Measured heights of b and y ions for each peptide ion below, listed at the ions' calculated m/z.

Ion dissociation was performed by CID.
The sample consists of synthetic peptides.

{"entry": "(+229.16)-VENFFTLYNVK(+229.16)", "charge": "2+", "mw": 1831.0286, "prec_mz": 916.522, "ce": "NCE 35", "Mz": [329.239,376.276,458.281,475.344,572.324,589.387,719.393,752.450,865.534,866.461,966.582,967.509,1080.593,1113.651,1243.656,1260.719,1357.699,1374.762,1456.767,1503.804], "I": [280,739,490,430,569,679,699,999,539,809,719,769,629,729,549,360,539,569,539,539], "label": ["b1","y1","b2","y2","b3","y3","b4","y4","y5","b5","y6","b6","b7","y7","b8","y8","b9","y9","b10","y10"]}

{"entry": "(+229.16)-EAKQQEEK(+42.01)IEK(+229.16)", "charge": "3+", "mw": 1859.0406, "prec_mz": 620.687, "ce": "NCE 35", "Mz": [309.705,343.705,359.213,376.276,394.758,407.735,430.250,459.279,472.256,505.318,523.800,536.777,558.345,587.829,651.859,678.372,686.403,715.906,742.893,751.425,788.508,814.462,917.551,943.505,1046.593,1072.547], "I": [10,20,200,480,80,30,40,40,60,999,20,60,120,150,20,649,80,90,130,40,120,110,70,50,30,80], "label": ["y3²⁺","b4²⁺","b1","y1","y4²⁺","b5²⁺","b2","y5²⁺","b6²⁺","y2","y6²⁺","b7²⁺","b3","y7²⁺","y8²⁺","b9²⁺","b4","y9²⁺","b10²⁺","y10²⁺","y4","b5","y5","b6","y6","b7"]}

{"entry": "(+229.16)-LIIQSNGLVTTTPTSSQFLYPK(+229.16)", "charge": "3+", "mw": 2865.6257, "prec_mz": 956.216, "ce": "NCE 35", "Mz": [343.254,376.276,456.338,473.328,569.422,636.392,697.481,698.887,749.476,784.513,799.935,850.459,896.544,898.556,899.993,1024.603,1042.067,1068.661,1111.635,1167.730,1198.667,1268.778,1369.825,1396.767,1470.873,1497.815,1756.005], "I": [11,79,34,999,45,295,45,57,136,11,11,34,91,34,23,23,11,102,23,397,307,68,159,102,295,23,11], "label": ["b1","y1","b2","y2","b3","y3","b4","y10²⁺","y4","b5","y12²⁺","y13²⁺","y5","b6","y14²⁺","y6","y17²⁺","b8","y7","b9","y8","b10","b11","y10","b12","y11","b15"]}

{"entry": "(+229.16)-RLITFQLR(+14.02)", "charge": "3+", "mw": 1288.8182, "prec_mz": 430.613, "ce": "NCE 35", "Mz": [151.613,189.135,193.639,215.642,250.181,289.176,302.219,306.723,339.700,357.247,386.271,396.242,494.811,499.355,551.353,577.346,612.439,678.393,713.487,791.477,860.556,904.561,988.614], "I": [10,370,230,20,90,40,250,120,90,90,50,30,999,20,500,569,20,490,10,60,40,50,100], "label": ["y2²⁺","y1","b1²⁺","y3²⁺","b2²⁺","y4²⁺","y2","b3²⁺","y5²⁺","b4²⁺","b1","y6²⁺","b6²⁺","b2","b7²⁺","y4","b3","y5","b4","y6","b5","y7","b6"]}

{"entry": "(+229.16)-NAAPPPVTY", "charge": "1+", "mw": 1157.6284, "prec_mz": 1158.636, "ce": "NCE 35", "Mz": [344.213,415.250,479.250,486.287,576.303,583.340,673.356,744.393,876.514,977.562], "I": [30,70,30,270,200,60,999,40,90,140], "label": ["b1","b2","y4","b3","y5","b4","y6","y7","b7","b8"]}

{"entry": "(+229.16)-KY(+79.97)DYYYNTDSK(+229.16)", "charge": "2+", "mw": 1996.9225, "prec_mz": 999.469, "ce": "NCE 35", "Mz": [376.276,463.308,521.728,560.280,578.335,601.295,603.260,679.382,699.325,710.805,716.322,768.318,793.425,811.834,879.385,956.489,1042.448,1119.552,1205.512,1282.615,1319.555,1397.642,1420.602,1535.629,1622.661,1640.672], "I": [120,959,40,40,80,70,30,120,30,40,999,10,200,20,110,529,180,160,160,709,90,60,40,500,20,30], "label": ["y1","y2","b5²⁺","y7²⁺","y3","b2","b6²⁺","y4","y9²⁺","b8²⁺","b3","b9²⁺","y5","b10²⁺","b4","y6","b5","y7","b6","y8","b7","y9","b8","b9","b10","y10"]}

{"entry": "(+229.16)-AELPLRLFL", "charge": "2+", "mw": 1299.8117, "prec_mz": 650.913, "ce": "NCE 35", "Mz": [279.170,301.207,430.250,455.290,511.832,543.334,548.355,585.366,640.387,661.440,753.471,758.492,871.576,909.572,1000.619,1022.656], "I": [80,200,939,999,250,929,50,340,30,20,250,619,649,20,280,20], "label": ["y2","b1","b2","b6²⁺","b7²⁺","b3","y4","b8²⁺","b4","y5","b5","y6","y7","b6","y8","b7"]}

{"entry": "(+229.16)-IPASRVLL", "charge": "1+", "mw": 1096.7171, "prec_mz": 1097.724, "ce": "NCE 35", "Mz": [343.254,344.254,440.307,500.355,511.344,587.388,598.376,658.425,754.477,755.477,853.546,966.630], "I": [270,10,40,60,120,80,110,20,829,879,390,999], "label": ["b1","y3","b2","y4","b3","y5","b4","y6","b5","y7","b6","b7"]}

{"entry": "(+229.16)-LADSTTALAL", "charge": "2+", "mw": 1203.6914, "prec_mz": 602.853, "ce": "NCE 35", "Mz": [343.254,488.308,862.452,889.483,1002.567], "I": [250,500,250,999,999], "label": ["b1","y5","y9","b7","b8"]}